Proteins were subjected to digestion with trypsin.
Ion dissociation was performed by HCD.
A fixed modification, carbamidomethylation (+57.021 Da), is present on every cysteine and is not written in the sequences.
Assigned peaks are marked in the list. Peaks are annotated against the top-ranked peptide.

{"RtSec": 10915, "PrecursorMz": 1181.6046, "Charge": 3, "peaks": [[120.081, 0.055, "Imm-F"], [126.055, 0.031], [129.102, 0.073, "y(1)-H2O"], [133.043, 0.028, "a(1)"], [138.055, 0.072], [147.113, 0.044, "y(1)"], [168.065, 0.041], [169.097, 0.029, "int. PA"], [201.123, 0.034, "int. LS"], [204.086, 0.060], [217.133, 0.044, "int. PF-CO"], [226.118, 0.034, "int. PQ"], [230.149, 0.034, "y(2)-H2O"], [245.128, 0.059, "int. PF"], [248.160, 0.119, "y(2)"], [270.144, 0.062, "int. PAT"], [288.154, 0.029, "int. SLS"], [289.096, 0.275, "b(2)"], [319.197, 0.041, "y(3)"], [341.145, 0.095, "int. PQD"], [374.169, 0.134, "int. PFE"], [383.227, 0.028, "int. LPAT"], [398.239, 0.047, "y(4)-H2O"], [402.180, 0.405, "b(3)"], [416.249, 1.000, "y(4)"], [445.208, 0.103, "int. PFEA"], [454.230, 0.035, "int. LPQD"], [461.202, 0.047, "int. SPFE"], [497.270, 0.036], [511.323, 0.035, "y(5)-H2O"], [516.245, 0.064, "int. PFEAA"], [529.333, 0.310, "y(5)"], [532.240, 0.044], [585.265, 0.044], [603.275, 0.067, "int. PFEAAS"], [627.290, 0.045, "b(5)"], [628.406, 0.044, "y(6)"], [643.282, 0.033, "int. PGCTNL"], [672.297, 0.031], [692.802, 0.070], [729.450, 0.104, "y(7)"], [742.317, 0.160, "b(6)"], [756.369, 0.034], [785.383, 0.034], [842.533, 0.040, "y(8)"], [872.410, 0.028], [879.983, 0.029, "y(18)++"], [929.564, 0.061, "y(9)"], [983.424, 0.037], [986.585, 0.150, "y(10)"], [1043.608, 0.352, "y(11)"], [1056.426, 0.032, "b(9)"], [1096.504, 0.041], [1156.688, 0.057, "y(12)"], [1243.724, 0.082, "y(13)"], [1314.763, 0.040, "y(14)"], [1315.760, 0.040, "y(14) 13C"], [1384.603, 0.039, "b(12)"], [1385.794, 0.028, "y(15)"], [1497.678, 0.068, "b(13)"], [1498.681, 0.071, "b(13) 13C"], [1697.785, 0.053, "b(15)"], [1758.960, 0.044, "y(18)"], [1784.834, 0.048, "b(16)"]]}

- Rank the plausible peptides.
  CQLPQDPGCTNLLSLSPFEAASLGGSLTVLPATK
Conf.: firm

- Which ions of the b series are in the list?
  b2, b3, b5, b6, b9, b12, b13, b15 and b16.

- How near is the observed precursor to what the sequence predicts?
  The calculated m/z comes out at 1181.6005, for an error of +3.5 ppm.

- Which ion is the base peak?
  The m/z 416.249 peak is y(4), meaning the last 4 residues (PATK), charge 1+.

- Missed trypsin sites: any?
  Zero missed sites.